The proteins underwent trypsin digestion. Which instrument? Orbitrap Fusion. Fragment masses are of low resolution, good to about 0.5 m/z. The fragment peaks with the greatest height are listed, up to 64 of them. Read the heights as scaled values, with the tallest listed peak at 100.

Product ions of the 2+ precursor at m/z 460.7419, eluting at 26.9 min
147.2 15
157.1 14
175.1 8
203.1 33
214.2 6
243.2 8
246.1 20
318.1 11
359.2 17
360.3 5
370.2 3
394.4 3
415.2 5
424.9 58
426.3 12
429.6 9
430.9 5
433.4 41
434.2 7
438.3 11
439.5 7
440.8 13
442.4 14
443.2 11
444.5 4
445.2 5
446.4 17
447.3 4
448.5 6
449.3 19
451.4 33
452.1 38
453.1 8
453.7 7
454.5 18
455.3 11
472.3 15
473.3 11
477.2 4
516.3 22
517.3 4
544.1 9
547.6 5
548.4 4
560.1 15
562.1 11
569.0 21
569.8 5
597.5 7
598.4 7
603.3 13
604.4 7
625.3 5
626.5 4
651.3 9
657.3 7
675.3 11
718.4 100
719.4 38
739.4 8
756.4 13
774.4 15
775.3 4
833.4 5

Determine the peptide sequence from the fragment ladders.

The uncharged mass of the precursor at m/z 460.7419 (2+) is 919.469 Da.

Here is the y series, read from the C-terminus and starting from water plus a proton (19.018):
y1 147.2: +128.2 = K/Q
y2 246.1: +98.9 = V
y3 359.2: +113.1 = L/I
y4 472.3: +113.1 = L/I
y5 603.3: +131.0 = M
y6 718.4: +115.1 = D
y7 833.4: +115.0 = D
The gap from the last y ion to the whole peptide (MH+) is 87.1, which corresponds to S

The b ladder begins at 1.007 (a proton) and is read from the N-terminus:
b2 203.1: +202.1 = possibly A + M, or D + S, or T + T
b3 318.1: +115.0 = D
b5 562.1: +244.0 = possibly D + E, or F + P, or L/I + M, or M(+15.99) + P
b6 675.3: +113.2 = L/I
b7 774.4: +99.1 = V
Last b -> MH+ - H2O (whole peptide): 128.1 = K/Q

The assignment is SDDMLIVK, and calculation gives its mass as 919.468 Da. The masses do not tell L from I or K from Q, so that choice is not read from the ladders.

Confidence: 99%
Marked peaks:
147.2,y1
175.1,a2
203.1,b2
246.1,y2
318.1,b3
359.2,y3
360.3,y3 13C
452.1,p-18(2+)
472.3,y4
544.1,b5-18
562.1,b5
603.3,y5
657.3,b6-18
675.3,b6
718.4,y6
719.4,y6 13C
756.4,b7-18
774.4,b7
775.3,b7 13C
833.4,y7